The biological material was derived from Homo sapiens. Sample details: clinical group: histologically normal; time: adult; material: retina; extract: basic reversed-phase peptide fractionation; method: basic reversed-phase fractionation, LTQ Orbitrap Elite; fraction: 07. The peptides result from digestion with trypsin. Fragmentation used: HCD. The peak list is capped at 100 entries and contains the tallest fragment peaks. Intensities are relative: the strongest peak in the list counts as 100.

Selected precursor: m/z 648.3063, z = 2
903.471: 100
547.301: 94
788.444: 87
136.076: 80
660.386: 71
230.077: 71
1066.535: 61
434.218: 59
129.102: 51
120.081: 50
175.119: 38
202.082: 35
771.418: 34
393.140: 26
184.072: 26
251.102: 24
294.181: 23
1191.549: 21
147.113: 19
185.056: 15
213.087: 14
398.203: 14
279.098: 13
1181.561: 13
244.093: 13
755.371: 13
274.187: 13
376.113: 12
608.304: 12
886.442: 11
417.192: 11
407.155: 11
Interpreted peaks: 175.12 (y1), 274.19 (y2), 434.22 (y3), 547.30 (y4), 660.39 (y5), 788.44 (y6), 903.47 (y7), 1066.54 (y8), 1181.56 (y9), 230.08 (b2), 393.14 (b3), 417.19 (y3-NH3), 771.42 (y6-NH3), 886.44 (y7-NH3), 376.11 (b3-NH3), 202.08 (a2), 244.09 (int(DQ)), 251.10 (int(DY-CO)), 279.10 (int(DY)), 407.16 (int(YDQ)), 136.08 (imm. Y)
Match: NDYDQLLC(cam)VR - confident
Intensity explained: 77%; Protein: Intermembrane lipid transfer protein VPS13D (VPS13D, Q5THJ4); Protein positions: 3448-3457; Species: Homo sapiens; Neutral mass: 1294.598 Da; Residues whose order the peaks leave open: none